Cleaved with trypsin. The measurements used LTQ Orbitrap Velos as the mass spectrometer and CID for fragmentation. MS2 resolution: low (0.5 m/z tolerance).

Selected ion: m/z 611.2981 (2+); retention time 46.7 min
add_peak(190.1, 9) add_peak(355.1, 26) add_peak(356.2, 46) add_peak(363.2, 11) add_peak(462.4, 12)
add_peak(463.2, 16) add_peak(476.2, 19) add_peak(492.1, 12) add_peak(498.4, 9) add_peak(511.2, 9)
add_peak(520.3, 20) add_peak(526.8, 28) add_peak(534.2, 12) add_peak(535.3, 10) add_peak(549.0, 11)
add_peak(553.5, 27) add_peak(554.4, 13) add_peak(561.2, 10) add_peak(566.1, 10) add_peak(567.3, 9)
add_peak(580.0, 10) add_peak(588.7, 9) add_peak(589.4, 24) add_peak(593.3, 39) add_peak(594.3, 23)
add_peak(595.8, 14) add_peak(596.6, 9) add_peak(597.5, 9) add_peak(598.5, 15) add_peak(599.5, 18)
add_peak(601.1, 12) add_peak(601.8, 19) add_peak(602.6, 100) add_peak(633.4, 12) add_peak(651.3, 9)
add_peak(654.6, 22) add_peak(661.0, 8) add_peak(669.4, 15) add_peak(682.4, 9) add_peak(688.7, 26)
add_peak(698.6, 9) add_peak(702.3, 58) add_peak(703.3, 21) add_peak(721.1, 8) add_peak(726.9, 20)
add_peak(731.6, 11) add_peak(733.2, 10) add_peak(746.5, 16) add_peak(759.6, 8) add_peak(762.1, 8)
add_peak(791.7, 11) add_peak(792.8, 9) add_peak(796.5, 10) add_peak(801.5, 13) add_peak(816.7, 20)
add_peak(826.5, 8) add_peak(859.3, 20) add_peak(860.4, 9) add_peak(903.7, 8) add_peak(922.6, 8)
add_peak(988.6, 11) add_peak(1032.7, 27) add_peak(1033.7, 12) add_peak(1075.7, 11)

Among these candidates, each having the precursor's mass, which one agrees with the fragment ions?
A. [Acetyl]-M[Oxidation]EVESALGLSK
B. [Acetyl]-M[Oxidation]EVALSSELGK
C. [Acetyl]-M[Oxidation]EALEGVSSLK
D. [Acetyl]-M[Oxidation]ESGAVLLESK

Candidate D, [Acetyl]-M[Oxidation]ESGAVLLESK.

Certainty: 0.99
Marked peaks: 363.2 (y3), 589.4 (y5), 688.7 (y6), 759.6 (y7), 816.7 (y8), 903.7 (y9), 1032.7 (y10), 190.1 (b1), 463.2 (b4), 534.2 (b5), 633.4 (b6), 746.5 (b7), 988.6 (b9), 1075.7 (b10), 602.6 (p-18^2+), 1033.7 (y10 M+1)